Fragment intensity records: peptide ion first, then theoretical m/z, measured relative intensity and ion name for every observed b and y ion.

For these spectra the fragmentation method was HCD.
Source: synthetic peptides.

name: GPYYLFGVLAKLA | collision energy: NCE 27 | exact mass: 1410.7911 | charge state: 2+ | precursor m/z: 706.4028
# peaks
(155.081, 60) b2
(203.139, 33) y2
(318.145, 87) b3
(331.234, 62) y3
(402.271, 37) y4
(481.208, 43) b4
(515.355, 32) y5
(594.292, 55) b5
(614.424, 12) y6
(661.879, 11) b12 2+
(671.445, 59) y7
(677.892, 17) y12 2+
(741.361, 36) b6
(798.382, 7) b7
(818.513, 100) y8
(897.451, 34) b8
(931.598, 54) y9
(1010.535, 21) b9
(1081.572, 35) b10
(1094.661, 43) y10
(1209.667, 18) b11
(1257.724, 16) y11
END

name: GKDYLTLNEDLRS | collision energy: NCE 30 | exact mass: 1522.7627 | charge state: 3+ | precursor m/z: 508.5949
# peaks
(106.050, 3) y1
(186.124, 10) b2
(262.151, 15) y2
(301.151, 10) b3
(339.676, 7) b6 2+
(367.177, 5) y6 2+
(375.235, 66) y3
(396.219, 5) b7 2+
(423.719, 6) y7 2+
(464.214, 14) b4
(490.262, 54) y4
(517.761, 3) b9 2+
(577.298, 26) b5
(612.317, 15) y10 2+
(619.305, 50) y5
(678.346, 42) b6
(733.348, 100) y6
(791.430, 7) b7
(846.432, 11) y7
(947.479, 4) y8
END

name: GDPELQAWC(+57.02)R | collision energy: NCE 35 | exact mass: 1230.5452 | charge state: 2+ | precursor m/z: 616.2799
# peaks
(173.056, 6) b2
(175.119, 16) y1
(270.108, 5) b3
(335.150, 16) y2
(399.151, 11) b4
(512.235, 13) b5
(521.229, 35) y3
(530.256, 42) y8 2+
(592.266, 70) y4
(720.325, 83) y5
(833.409, 100) y6
(962.451, 47) y7
(1059.504, 19) y8
END

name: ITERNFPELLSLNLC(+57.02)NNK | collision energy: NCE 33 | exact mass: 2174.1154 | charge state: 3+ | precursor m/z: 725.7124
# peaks
(147.113, 21) y1
(215.139, 11) b2
(261.156, 10) y2
(375.199, 15) y3
(381.201, 4) b6 2+
(429.727, 6) b7 2+
(438.224, 3) y7 2+
(494.248, 21) b8 2+
(500.283, 4) b4
(535.229, 29) y4
(550.790, 20) b9 2+
(607.332, 3) b10 2+
(614.326, 6) b5
(648.313, 26) y5
(761.394, 39) b6
(762.356, 55) y6
(875.440, 29) y7
(900.969, 3) b15 2+
(962.472, 60) y8
(987.489, 100) b8
(1031.523, 5) y17 2+
(1075.556, 18) y9
(1100.573, 48) b9
(1213.658, 11) b10
(1300.690, 6) b11
END

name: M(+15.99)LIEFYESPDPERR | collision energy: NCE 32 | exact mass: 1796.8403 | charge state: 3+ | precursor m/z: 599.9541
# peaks
(166.114, 8) y2 2+
(175.119, 24) y1
(261.127, 21) b2
(279.161, 67) y4 2+
(331.220, 13) y2
(374.211, 23) b3
(385.201, 3) y6 2+
(428.717, 22) y7 2+
(493.239, 2) y8 2+
(557.315, 59) y4
(574.770, 17) y9 2+
(648.304, 56) y10 2+
(712.826, 90) y11 2+
(769.368, 100) y12 2+
(825.910, 15) y13 2+
END

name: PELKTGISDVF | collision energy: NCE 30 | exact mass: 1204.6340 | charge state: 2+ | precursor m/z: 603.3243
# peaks
(166.086, 44) y1
(227.103, 26) b2
(265.155, 15) y2
(340.187, 7) b3
(413.737, 4) b8 2+
(468.282, 6) b4
(471.251, 100) b9 2+
(520.785, 25) b10 2+
(569.329, 3) b5
(626.351, 2) b6
(739.435, 9) b7
(826.467, 4) b8
(866.462, 8) y8
(941.494, 43) b9
(979.546, 13) y9
(1040.562, 15) b10
(1108.589, 6) y10
END

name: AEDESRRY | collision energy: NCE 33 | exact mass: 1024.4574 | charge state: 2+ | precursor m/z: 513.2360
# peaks
(182.081, 13) y1
(201.087, 32) b2
(291.161, 18) y4 2+
(316.114, 12) b3
(355.683, 100) y5 2+
(413.196, 63) y6 2+
(422.699, 24) b7 2+
(477.717, 8) y7 2+
END

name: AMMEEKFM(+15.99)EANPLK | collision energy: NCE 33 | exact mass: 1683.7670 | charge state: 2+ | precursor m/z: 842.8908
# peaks
(147.113, 42) y1
(203.085, 71) b2
(260.197, 13) y2
(334.125, 22) b3
(357.250, 100) y3
(463.168, 16) b4
(471.293, 26) y4
(542.330, 22) y5
(547.289, 10) y9 2+
(572.230, 5) b9 2+
(592.211, 17) b5
(611.810, 9) y10 2+
(664.770, 5) b11 2+
(671.372, 17) y6
(676.332, 5) y11 2+
(720.305, 10) b6
(741.852, 21) y12 2+
(807.372, 7) y13 2+
(818.408, 18) y7
(867.374, 24) b7
(965.476, 34) y8
(1014.409, 9) b8
(1093.571, 17) y9
(1143.452, 7) b9
(1214.489, 6) b10
(1222.614, 15) y10
(1328.532, 31) b11
(1351.656, 10) y11
(1482.697, 9) y12
END

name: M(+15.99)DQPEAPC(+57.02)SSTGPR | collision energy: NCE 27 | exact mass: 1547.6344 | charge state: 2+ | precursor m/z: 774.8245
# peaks
(263.070, 15) b2
(272.172, 1) y2
(329.193, 3) y3
(391.128, 53) b3
(430.241, 1) y4
(431.198, 4) y8 2+
(466.716, 2) y9 2+
(517.273, 2) y5
(579.764, 13) y11 2+
(604.305, 3) y6
(617.224, 6) b5
(643.793, 3) y12 2+
(688.261, 10) b6
(764.336, 2) y7
(861.388, 61) y8
(932.425, 20) y9
(1061.468, 6) y10
(1158.521, 100) y11
(1286.579, 2) y12
(1401.606, 1) y13
END

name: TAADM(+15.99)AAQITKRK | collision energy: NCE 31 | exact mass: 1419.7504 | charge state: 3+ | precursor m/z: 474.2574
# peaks
(147.113, 16) y1
(173.092, 42) b2
(244.129, 5) b3
(303.214, 4) y2
(359.156, 3) b4
(422.772, 4) y7 2+
(431.309, 2) y3
(458.290, 9) y8 2+
(531.808, 20) y9 2+
(532.357, 8) y4
(589.322, 32) y10 2+
(624.840, 100) y11 2+
(637.830, 2) b12 2+
(645.441, 8) y5
(660.359, 22) y12 2+
(773.499, 9) y6
(844.536, 8) y7
(915.573, 5) y8
END

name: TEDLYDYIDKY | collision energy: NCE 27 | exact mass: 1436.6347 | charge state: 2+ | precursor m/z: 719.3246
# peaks
(182.081, 17) y1
(231.098, 71) b2
(310.176, 20) y2
(346.124, 97) b3
(425.203, 28) y3
(459.209, 20) b4
(538.287, 16) y4
(622.272, 6) b5
(701.350, 24) y5
(737.299, 8) b6
(816.377, 45) y6
(900.362, 7) b7
(979.441, 75) y7
(1013.446, 4) b8
(1092.525, 27) y8
(1128.473, 2) b9
(1207.552, 100) y9
(1336.594, 6) y10
END